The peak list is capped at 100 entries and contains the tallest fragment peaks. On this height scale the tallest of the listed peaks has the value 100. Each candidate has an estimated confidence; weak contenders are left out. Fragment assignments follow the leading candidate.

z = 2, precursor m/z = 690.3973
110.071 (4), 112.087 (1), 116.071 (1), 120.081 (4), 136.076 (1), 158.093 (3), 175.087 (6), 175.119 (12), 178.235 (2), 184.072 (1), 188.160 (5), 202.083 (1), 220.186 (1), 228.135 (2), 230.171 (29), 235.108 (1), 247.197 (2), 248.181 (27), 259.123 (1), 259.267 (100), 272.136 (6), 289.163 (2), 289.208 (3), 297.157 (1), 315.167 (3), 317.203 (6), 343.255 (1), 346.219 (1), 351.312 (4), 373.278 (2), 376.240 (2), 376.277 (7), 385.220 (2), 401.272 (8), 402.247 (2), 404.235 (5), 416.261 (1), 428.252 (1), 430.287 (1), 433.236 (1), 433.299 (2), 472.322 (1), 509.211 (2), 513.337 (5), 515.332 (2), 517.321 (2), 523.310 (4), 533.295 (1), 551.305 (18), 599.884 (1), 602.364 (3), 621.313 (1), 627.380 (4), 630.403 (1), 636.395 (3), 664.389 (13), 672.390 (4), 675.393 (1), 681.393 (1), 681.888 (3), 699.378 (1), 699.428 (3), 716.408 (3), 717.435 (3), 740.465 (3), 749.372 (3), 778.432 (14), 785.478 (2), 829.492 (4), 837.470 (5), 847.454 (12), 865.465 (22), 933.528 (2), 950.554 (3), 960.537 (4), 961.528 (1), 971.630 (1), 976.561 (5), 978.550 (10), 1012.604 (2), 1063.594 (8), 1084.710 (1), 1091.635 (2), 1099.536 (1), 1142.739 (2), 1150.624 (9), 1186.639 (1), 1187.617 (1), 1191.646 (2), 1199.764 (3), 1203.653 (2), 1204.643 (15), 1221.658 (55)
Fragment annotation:
112.087 immonium R-NH3
120.081 immonium F
158.093 y1-NH3
175.119 y1
230.171 tag ion
272.136 y2-NH3
289.163 y2
289.208 a1
297.157 int. INS-H2O
315.167 int. INS
317.203 b1
376.240 a2
385.220 y3-NH3
402.247 y3
404.235 b2
428.252 int. INSL
515.332 y4
523.310 a3
533.295 b3-H2O
551.305 b3
602.364 y5
636.395 a4
664.389 b4
681.393 prec-H2O 2+
681.888 prec-NH3 2+
699.378 y6-NH3
716.408 y6
778.432 b5
829.492 y7
837.470 a6
847.454 b6-H2O
865.465 b6
950.554 a7
960.537 b7-H2O
961.528 b7-NH3
976.561 y8
978.550 b7
1063.594 y9
1091.635 b8
Likeliest peptide: [TMT6plex]-SSFINSLINR
Est. probability: 99%
Modified residues: a TMT 6/10/11-plex tag on the N-terminus; Elemental formula: C58[13C]4H103N16[15N]O18; Explained intensity: 41%; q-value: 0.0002; Protein match: Probable GTP-binding protein EngB (engB, P38424); Residues: 37-46; Protein's organism: Bacillus subtilis; Observed mass: 1378.780 Da

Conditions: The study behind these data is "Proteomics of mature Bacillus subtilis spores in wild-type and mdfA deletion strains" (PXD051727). The sample under study is from Bacillus subtilis PY79. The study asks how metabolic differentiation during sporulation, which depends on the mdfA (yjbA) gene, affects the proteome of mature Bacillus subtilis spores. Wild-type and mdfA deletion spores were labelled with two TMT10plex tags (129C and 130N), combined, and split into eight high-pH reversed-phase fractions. Conditions of this sample: strain: PY79; material: mature spores; extract: high pH reversed-phase peptide fraction; fraction: 8. Proteins were digested with trypsin. Run on Orbitrap Fusion.